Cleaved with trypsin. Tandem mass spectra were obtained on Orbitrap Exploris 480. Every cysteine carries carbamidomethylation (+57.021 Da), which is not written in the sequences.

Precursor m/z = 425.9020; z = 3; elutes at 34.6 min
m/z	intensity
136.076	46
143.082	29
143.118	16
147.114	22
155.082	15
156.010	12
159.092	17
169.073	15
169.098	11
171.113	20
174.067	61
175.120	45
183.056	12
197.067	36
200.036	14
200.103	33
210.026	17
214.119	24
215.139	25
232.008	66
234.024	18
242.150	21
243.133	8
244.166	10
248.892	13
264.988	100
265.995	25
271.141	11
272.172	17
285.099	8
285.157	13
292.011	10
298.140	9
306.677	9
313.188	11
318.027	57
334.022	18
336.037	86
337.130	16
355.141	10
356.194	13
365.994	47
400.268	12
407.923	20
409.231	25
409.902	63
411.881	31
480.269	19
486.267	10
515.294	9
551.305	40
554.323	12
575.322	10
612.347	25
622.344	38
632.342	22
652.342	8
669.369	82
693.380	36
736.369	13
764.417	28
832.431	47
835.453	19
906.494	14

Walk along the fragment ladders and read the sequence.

The precursor is at m/z 425.9020, its charge is 3+, and its neutral mass is 1274.684 Da.

Series: y; read from: C-terminus; start: water plus a proton (19.018):
y1 175.120: +156.102 = R
y3 409.231: +234.111 = maybe A + Y, or F + S, or H + P; order not shown
y4 480.269: +71.038 = A
y5 551.305: +71.036 = A
y6 622.344: +71.039 = A
y7 693.380: +71.036 = A
y8 764.417: +71.037 = A
y9 835.453: +71.036 = A
y10 906.494: +71.041 = A
Between the last y ion and the whole peptide (MH+): 369.20 = a stretch of undetermined residues

We read the b series from the N-terminus, starting from a proton (1.007):
b? 200.103: +199.096 = maybe A + Q; order not shown
b? 271.141: +71.038 = A

From b 271.141, y 906.494 and the neutral mass: 99.06 = V

From these steps alone: {199.096}AVAAAAAAA{234.111}R.

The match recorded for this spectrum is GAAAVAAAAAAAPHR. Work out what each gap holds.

GAA accounts for the 199.096 gap (calc. 199.096).
PH accounts for the 234.111 gap (calc. 234.112).
Its calculated mass is 1274.684 Da, and the precursor gives 1274.684.

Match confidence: confident
Fragment annotation: [(175.120, "y1"), (409.231, "y3"), (480.269, "y4"), (551.305, "y5"), (622.344, "y6"), (693.380, "y7"), (764.417, "y8"), (835.453, "y9"), (906.494, "y10"), (200.103, "b3"), (271.141, "b4")]